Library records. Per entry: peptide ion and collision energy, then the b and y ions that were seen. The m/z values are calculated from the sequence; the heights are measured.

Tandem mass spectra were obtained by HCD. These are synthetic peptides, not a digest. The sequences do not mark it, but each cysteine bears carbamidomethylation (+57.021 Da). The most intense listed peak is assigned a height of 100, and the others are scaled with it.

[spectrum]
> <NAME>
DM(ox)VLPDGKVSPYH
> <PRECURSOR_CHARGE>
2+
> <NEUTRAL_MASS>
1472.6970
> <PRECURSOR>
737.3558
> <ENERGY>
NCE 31
"Peak m/z","intensity","assignment"
"999.489","100","y9+"
"362.138","87","b3+"
"263.070","75","b2+"
"156.077","62","y1+"
"416.193","18","y3+"
"503.225","15","y4+"
"1112.573","13","y10+"
"500.248","12","y9++"
"787.410","10","y7+"
"475.222","9","b4+"
"556.790","7","y10++"
"602.293","5","y5+"
"319.140","4","y2+"
"902.437","4","y8+"
"1211.642","4","y11+"
"1318.635","4","b12+"
"606.325","2","y11++"
"730.388","2","y6+"
"971.487","2","b9+"
"1058.519","2","b10+"

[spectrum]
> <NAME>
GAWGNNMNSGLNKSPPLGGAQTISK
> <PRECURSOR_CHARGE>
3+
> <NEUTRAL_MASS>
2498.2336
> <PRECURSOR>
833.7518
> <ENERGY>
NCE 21
"Peak m/z","intensity","assignment"
"534.806","100","y11++"
"1093.055","39","y22++"
"1068.605","32","y11+"
"716.325","20","b14++"
"971.552","20","y10+"
"1064.544","18","y21++"
"1431.643","16","b14+"
"884.981","14","y18++"
"761.415","11","y8+"
"1007.523","11","y20++"
"315.145","9","b3+"
"764.852","9","b15++"
"950.501","9","y19++"
"372.167","7","b4+"
"578.322","7","y12++"
"642.370","5","y13++"
"704.394","5","y7+"
"784.444","5","y16++"
"869.920","5","b17++"
"1155.637","5","y12+"
"1186.095","5","y23++"
"234.145","2","y2+"
"486.210","2","b5+"
"731.293","2","b7+"

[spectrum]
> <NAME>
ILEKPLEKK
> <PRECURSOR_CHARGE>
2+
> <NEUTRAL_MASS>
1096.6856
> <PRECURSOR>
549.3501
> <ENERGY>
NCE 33
"Peak m/z","intensity","assignment"
"871.525","100","y7+"
"614.387","95","y5+"
"492.808","73","y8++"
"227.175","63","b2+"
"147.113","62","y1+"
"742.482","39","y6+"
"275.208","33","y2+"
"984.609","28","y8+"
"356.218","16","b3+"
"436.266","14","y7++"
"371.745","12","y6++"
"404.250","6","y3+"
"484.313","6","b4+"
"694.450","4","b6+"

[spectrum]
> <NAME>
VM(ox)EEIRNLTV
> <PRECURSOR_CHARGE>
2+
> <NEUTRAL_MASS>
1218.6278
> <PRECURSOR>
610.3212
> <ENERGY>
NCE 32
"Peak m/z","intensity","assignment"
"888.424","100","b7+"
"219.134","41","y2+"
"1001.508","37","b8+"
"774.381","30","b6+"
"973.531","27","y8+"
"501.258","14","b8++"
"551.782","10","b9++"
"118.086","8","y1+"
"444.716","7","b7++"
"387.694","3","b6++"
"1102.556","2","b9+"

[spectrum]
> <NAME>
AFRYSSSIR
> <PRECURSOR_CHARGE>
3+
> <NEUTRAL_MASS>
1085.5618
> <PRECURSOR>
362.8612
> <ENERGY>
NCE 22
"Peak m/z","intensity","assignment"
"508.270","100","y8++"
"434.735","50","y7++"
"375.235","27","y3+"
"462.267","26","y4+"
"288.203","15","y2+"
"175.119","9","y1+"
"549.299","6","y5+"
"625.309","6","b5+"
"538.277","4","b4+"
"712.362","4","y6+"
"231.637","3","y4++"
"313.158","3","b5++"
"188.121","2","y3++"
"219.113","2","b2+"
"456.732","1","b8++"

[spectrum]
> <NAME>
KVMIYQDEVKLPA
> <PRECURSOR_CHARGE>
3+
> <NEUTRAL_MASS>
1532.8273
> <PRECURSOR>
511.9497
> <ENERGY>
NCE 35
"Peak m/z","intensity","assignment"
"187.108","100","y2+"
"472.295","46","b4+"
"228.171","26","b2+"
"300.192","16","y3+"
"635.359","16","b5+"
"359.211","15","b3+"
"428.287","12","y4+"
"527.355","11","y5+"
"674.371","4","b11++"
"878.444","4","b7+"
"1106.555","4","b9+"
"771.425","3","y7+"
"1007.487","3","b8+"
"656.398","2","y6+"
"763.417","2","b6+"
"318.183","1","b5++"

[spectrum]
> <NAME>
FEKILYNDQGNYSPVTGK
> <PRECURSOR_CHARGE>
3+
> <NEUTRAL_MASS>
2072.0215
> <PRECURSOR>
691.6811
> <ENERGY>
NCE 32
"Peak m/z","intensity","assignment"
"501.303","100","y5+"
"305.182","67","y3+"
"588.335","59","y6+"
"922.463","51","y9+"
"751.398","34","y7+"
"518.297","31","b4+"
"204.134","28","y2+"
"631.381","27","b5+"
"794.445","19","b6+"
"865.441","19","y8+"
"147.113","18","y1+"
"277.118","17","b2+"
"405.213","11","b3+"
"898.963","10","y16++"
"1023.515","9","b8+"
"251.155","8","y5++"
"404.250","7","y4+"
"778.373","5","y14++"
"908.488","4","b7+"
"1050.521","4","y10+"
"454.747","3","b7++"
"661.822","3","b11++"
"1165.548","3","y11+"
"376.203","2","y7++"
"576.290","2","b9++"
"604.801","2","b10++"
"1151.573","2","b9+"
"1322.638","2","b11+"
"294.671","1","y6++"

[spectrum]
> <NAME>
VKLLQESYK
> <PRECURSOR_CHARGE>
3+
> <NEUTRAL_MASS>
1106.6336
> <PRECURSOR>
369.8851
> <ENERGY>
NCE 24
"Peak m/z","intensity","assignment"
"504.790","100","y8++"
"526.251","68","y4+"
"397.208","49","y3+"
"147.113","28","y1+"
"767.393","23","y6+"
"310.176","22","y2+"
"654.309","21","y5+"
"880.477","16","y7+"
"228.171","14","b2+"
"341.255","13","b3+"
"454.339","7","b4+"
"291.702","6","b5++"
"582.397","5","b5+"
"327.658","2","y5++"
"227.673","1","b4++"
"356.224","1","b6++"
"384.200","1","y6++"
"440.742","1","y7++"

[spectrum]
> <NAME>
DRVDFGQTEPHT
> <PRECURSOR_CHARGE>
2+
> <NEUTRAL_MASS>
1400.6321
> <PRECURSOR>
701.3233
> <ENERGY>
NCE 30
"Peak m/z","intensity","assignment"
"1048.469","100","b9+"
"354.177","77","y3+"
"641.794","39","b11++"
"643.810","19","y11++"
"257.124","18","y2+"
"486.231","18","b4+"
"919.427","11","b8+"
"818.379","10","b7+"
"916.416","9","y8+"
"633.299","7","b5+"
"1031.443","6","y9+"
"1145.522","6","b10+"
"584.267","5","y5+"
"769.348","4","y7+"
"272.135","3","b2+"
"371.204","3","b3+"
"409.693","3","b7++"
"460.217","3","b8++"
"483.220","3","y4+"
"516.225","3","y9++"
"690.321","3","b6+"
"1130.511","3","y10+"
"524.738","2","b9++"
"573.265","2","b10++"

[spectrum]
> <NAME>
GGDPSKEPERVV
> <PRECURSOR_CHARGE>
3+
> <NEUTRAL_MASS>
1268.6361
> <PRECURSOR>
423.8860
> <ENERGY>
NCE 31
"Peak m/z","intensity","assignment"
"599.351","100","y5+"
"520.790","84","y9++"
"728.394","37","y6+"
"115.050","31","b2+"
"472.264","28","y8++"
"230.077","24","b3+"
"300.179","24","y5++"
"428.748","14","y7++"
"943.521","14","y8+"
"856.489","13","y7+"
"502.298","10","y4+"
"373.256","9","y3+"
"578.304","8","y10++"
"118.086","2","y1+"
"414.162","2","b5+"
"671.299","2","b7+"

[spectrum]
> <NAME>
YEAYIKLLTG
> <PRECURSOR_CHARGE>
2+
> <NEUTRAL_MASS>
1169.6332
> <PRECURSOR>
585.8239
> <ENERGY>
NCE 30
"Peak m/z","intensity","assignment"
"293.113","100","b2+"
"364.150","34","b3+"
"177.087","32","y2+"
"878.535","27","y8+"
"531.350","24","y5+"
"644.434","17","y6+"
"807.497","12","y7+"
"881.477","8","b7+"
"994.561","6","b8+"
"1007.577","6","y9+"
"290.171","5","y3+"
"640.298","5","b5+"
"527.214","4","b4+"